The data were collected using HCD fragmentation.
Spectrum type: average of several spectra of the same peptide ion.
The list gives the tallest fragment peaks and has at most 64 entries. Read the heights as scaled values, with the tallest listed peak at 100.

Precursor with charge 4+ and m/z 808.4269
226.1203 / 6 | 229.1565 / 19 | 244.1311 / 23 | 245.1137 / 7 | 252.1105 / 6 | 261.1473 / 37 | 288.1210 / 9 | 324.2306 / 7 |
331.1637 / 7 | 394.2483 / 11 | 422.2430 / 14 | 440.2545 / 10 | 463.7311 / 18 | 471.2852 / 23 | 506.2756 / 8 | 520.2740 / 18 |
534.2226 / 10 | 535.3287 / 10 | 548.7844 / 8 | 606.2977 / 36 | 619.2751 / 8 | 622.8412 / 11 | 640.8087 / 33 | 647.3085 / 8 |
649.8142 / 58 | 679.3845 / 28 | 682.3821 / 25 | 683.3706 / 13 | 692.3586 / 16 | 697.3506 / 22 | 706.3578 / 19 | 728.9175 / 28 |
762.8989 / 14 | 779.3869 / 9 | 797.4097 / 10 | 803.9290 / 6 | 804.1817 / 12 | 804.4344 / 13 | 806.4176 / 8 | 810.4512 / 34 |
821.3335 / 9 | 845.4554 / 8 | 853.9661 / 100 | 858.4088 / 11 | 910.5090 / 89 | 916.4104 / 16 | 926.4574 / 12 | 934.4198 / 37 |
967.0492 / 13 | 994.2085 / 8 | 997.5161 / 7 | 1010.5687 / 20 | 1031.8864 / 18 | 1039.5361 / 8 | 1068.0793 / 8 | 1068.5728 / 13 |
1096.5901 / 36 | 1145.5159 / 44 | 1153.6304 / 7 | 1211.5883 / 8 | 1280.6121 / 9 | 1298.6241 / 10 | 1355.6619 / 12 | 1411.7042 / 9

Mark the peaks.
| m/z | ion |
|---|---|
| 252.11 | b2 |
| 463.73 | b7(2+) |
| 520.27 | b8(2+) |
| 548.78 | b9(2+) |
| 606.30 | b10(2+) |
| 622.84 | y10(2+) |
| 640.81 | b11-18(2+) |
| 649.81 | b11(2+) |
| 679.38 | y11(2+) |
| 697.35 | b12-18(2+) |
| 706.36 | b12(2+) |
| 728.92 | y12(2+) |
| 762.90 | b13(2+) |
| 779.39 | b6 |
| 797.41 | b14-18(2+) |
| 803.93 | precursor-18(4+) |
| 804.18 | precursor-17(4+) |
| 804.43 | precursor-17(4+) isotope |
| 806.42 | b14(2+) |
| 810.45 | y13(2+) |
| 845.46 | y14-17(2+) |
| 853.97 | y14(2+) |
| 910.51 | y15(2+) |
| 926.46 | b7 |
| 967.05 | y16(2+) |
| 1010.57 | y17(2+) |
| 1031.89 | y26(3+) |
| 1039.54 | b8 |
| 1068.08 | y18(2+) |
| 1068.57 | y18(2+) isotope |
| 1211.59 | b10 |
| 1280.61 | b11-18 |
| 1298.62 | b11 |
| 1411.70 | b12 |

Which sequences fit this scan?
HNERLEFLGDSILSYVIANALYHRFPR (confidence 0.99)

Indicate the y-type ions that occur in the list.
y10, y11, y12, y13, y14, y15, y16, y17, y18 and y26.

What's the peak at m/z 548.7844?
m/z 548.7844, ion b9(2+), the first 9 residues (HNERLEFLG), charge 2+.

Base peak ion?
The ion y14(2+) accounts for m/z 853.9661: the last 14 residues (SYVIANALYHRFPR), charge 2+.